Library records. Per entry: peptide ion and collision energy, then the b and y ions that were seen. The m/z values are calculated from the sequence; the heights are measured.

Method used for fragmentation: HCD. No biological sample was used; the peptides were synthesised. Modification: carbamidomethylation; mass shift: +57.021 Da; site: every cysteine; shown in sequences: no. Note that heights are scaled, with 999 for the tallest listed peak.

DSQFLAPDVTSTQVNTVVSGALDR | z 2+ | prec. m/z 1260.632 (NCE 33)
175.119 999 y1
290.146 226 y2
331.125 150 b3
474.267 119 y4
478.193 205 b4
531.289 136 y5
591.277 109 b5
618.321 101 y6
717.389 92 y7
1031.548 127 y10
1130.616 81 y11
1446.755 144 y14
1547.802 133 y15
1858.950 366 y18

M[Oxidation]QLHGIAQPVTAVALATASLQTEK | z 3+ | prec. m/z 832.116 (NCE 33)
147.113 69 y1
276.101 23 b2
276.155 35 y2
348.679 4 b6(2+)
377.203 153 y3
384.197 16 b7(2+)
389.185 25 b3
448.226 197 b8(2+)
474.753 7 y9(2+)
496.753 148 b9(2+)
505.262 130 y4
526.244 27 b4
546.287 169 b10(2+)
583.266 26 b5
596.811 230 b11(2+)
618.346 117 y5
632.329 240 b12(2+)
681.864 136 b13(2+)
696.350 110 b6
705.378 275 y6
717.382 109 b14(2+)
767.387 144 b7
773.924 8 b15(2+)
776.415 221 y7
877.463 397 y8
895.445 999 b8
939.001 7 b19(2+)
948.500 425 y9
1061.584 267 y10
1091.567 114 b10
1132.621 278 y11
1174.618 24 b23(2+)
1192.614 26 b11
1231.689 75 y12
1263.651 61 b12
1302.726 32 y13
1362.720 33 b13
1403.774 70 y14
1433.757 35 b14

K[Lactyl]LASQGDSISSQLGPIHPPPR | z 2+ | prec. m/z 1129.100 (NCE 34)
175.119 64 y1
272.172 42 y2
314.207 153 b2
369.224 142 y3
385.245 189 b3
466.277 999 y4
472.277 30 b4
603.336 139 y5
743.412 23 y14(2+)
772.384 35 b7
813.473 97 y7
829.436 19 y16(2+)
859.416 17 b8
870.494 189 y8
972.500 48 b9
972.500 48 y19(2+)
983.578 107 y9
1111.637 63 y10
1198.669 84 y11
1285.701 212 y12
1398.785 42 y13
1485.817 97 y14
1600.844 26 y15
1657.866 87 y16
1785.924 30 y17
1791.924 49 b17
1872.956 47 y18

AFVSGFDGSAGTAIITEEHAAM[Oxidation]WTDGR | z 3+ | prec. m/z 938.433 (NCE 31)
175.119 73 y1
219.113 999 b2
232.140 327 y2
318.181 202 b3
347.167 77 y3
405.213 85 b4
448.215 57 y4
462.235 70 b5
530.735 32 y9(2+)
595.256 12 y10(2+)
609.303 23 b6
634.294 78 y5
659.778 5 y11(2+)
710.302 12 y12(2+)
724.330 25 b7
766.844 62 y13(2+)
781.330 52 y6
823.386 59 y14(2+)
852.367 98 y7
858.904 67 y15(2+)
909.428 44 y16(2+)
923.404 116 y8
937.939 213 y17(2+)
939.421 511 b10
973.457 80 y18(2+)
996.442 57 b11
1016.973 67 y19(2+)
1016.984 67 b21(2+)
1045.484 203 y20(2+)
1060.463 78 y9
1090.502 3 b22(2+)
1102.997 164 y21(2+)
1176.532 51 y22(2+)
1189.505 58 y10
1205.042 91 y23(2+)
1248.558 177 y24(2+)
1281.611 6 b14
1291.579 5 b25(2+)
1298.093 13 y25(2+)
1318.548 21 y11
1371.627 3 y26(2+)
1419.596 137 y12
1532.680 101 y13
1645.764 43 y14
1716.801 10 y15
1753.828 12 b18
1817.849 14 y16
1874.870 17 y17

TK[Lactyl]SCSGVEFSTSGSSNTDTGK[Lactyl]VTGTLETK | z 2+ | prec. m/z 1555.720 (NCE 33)
302.171 480 b2
389.203 549 b3
648.356 679 y6
749.404 999 y7
1206.658 469 y11

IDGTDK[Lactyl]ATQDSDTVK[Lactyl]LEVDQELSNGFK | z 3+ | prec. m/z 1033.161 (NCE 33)
147.113 288 y1
229.118 162 b2
294.181 114 y2
351.203 274 y3
387.187 97 b4
465.246 334 y4
502.214 79 b5
519.249 40 y9(2+)
552.278 704 y5
660.284 262 b12(2+)
665.362 499 y6
702.330 162 b6
710.807 72 b13(2+)
773.368 298 b7
794.404 338 y7
874.415 104 b8
922.463 400 y8
1002.474 220 b9
1037.490 908 y9
1117.501 269 b10
1136.558 716 y10
1265.601 999 y11
1319.560 205 b12
1378.685 744 y12
1420.607 82 b13
1519.676 228 b14
1578.801 283 y13
1677.869 56 y14